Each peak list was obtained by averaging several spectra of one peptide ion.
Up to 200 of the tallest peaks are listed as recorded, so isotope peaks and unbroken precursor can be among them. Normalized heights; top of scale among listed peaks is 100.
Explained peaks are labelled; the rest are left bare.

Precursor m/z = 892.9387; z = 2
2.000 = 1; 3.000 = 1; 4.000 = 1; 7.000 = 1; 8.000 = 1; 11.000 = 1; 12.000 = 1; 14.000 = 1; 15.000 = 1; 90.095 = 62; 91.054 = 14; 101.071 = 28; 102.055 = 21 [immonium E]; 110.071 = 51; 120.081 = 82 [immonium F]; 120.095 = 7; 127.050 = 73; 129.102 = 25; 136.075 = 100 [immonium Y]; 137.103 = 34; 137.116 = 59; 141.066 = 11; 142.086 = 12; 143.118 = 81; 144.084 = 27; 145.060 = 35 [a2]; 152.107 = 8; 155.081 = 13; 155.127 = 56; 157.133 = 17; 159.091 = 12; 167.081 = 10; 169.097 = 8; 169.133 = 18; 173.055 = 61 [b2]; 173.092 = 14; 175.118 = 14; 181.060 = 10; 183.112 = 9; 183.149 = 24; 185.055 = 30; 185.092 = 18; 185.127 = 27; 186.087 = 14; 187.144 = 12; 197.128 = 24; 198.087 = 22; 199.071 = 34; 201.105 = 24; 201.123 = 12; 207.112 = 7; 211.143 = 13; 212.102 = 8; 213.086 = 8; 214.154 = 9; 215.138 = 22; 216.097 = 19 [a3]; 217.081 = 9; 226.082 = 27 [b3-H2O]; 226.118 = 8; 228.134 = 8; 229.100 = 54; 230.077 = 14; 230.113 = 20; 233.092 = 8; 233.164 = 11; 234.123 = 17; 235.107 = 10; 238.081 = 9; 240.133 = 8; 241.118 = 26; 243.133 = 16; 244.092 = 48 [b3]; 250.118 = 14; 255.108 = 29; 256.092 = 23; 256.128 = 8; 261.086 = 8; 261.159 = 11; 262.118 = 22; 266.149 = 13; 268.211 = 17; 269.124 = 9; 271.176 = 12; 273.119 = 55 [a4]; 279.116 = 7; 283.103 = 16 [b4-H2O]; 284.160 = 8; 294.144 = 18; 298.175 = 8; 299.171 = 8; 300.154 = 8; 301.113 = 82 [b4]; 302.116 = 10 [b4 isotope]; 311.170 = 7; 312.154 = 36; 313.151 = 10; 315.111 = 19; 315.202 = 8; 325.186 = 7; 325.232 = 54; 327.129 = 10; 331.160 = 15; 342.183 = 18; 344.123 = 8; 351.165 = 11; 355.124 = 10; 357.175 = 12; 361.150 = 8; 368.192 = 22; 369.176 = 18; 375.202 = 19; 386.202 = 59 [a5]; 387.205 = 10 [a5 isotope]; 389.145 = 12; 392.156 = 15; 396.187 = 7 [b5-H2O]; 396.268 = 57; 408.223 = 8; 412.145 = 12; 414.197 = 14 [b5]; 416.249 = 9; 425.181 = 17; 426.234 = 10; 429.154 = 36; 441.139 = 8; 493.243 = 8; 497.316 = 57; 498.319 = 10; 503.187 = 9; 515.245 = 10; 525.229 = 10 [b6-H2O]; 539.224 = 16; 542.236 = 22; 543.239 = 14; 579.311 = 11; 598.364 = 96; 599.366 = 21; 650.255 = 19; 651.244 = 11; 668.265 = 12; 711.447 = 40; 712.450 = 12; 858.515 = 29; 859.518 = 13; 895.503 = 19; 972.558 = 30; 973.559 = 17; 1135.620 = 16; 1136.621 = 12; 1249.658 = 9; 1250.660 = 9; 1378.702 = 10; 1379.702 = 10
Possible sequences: {"N(+0.98)GAGIENYNFITTAGLK(+0.98)": "probable"}
Chemical formula: C79H121N19O28; Matched intensity: 21%; Bonds covered: 4 of 16

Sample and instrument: The sample was prepared from Escherichia coli. Which fragmentation method? HCD.